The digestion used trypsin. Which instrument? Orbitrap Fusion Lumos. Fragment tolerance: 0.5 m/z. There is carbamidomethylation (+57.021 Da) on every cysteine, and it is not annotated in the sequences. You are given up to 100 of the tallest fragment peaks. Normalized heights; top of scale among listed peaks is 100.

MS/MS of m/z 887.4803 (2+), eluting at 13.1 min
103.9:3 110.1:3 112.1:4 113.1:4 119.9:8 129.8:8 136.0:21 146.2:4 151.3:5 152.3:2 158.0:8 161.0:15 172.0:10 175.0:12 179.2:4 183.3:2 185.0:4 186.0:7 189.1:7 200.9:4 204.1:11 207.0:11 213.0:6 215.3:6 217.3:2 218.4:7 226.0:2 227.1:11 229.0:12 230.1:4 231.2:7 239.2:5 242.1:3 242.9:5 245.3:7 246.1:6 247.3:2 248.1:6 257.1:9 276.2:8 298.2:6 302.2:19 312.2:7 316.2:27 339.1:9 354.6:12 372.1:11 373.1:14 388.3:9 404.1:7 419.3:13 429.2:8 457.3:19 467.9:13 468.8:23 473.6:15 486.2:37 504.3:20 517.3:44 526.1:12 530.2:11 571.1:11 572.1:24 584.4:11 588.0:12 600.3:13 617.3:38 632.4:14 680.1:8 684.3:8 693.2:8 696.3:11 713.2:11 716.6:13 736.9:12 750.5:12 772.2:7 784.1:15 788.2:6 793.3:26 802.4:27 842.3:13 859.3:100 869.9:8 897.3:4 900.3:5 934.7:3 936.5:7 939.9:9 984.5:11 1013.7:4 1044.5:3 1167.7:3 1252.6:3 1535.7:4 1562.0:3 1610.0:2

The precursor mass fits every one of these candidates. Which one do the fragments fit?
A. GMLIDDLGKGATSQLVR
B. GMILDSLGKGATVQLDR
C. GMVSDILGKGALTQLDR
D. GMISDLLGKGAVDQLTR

Answer: D

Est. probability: 0.99
Annotated peaks: 103.9 M immonium, 161.0 a2, 175.0 y1, 189.1 b2, 276.2 y2, 302.2 b3, 486.2 b5-H2O, 504.3 b5, 517.3 y4, 617.3 b6, 632.4 y5, 736.9 y14 2+, 802.4 y7, 859.3 y8, 1044.5 y10